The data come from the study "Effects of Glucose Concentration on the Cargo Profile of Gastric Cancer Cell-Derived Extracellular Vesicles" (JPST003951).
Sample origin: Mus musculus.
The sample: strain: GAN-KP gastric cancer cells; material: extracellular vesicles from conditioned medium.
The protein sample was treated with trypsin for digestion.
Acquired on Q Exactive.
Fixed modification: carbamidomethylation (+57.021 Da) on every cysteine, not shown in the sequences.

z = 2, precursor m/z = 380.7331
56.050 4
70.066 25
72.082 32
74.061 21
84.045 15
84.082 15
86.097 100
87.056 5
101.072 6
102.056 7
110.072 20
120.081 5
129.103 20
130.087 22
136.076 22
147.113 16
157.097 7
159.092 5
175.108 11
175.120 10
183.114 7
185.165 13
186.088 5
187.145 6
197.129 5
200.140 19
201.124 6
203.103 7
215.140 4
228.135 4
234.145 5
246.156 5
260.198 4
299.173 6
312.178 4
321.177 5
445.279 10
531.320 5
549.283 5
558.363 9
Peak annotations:
y1: 147.11
y2: 260.20
y4: 445.28
y5: 558.36
b2: 203.10
y1-H2O: 129.10
y1-NH3: 130.09
a1: 74.06
a2: 175.11
int IAN: 299.17
Imm-K-NH3: 84.08
Imm-L/I: 86.10
Imm-N: 87.06
Sequence: TTIANLK (confidence 95%)
Precursor error: +3.4 ppm
Cleavages seen: 4 of 6
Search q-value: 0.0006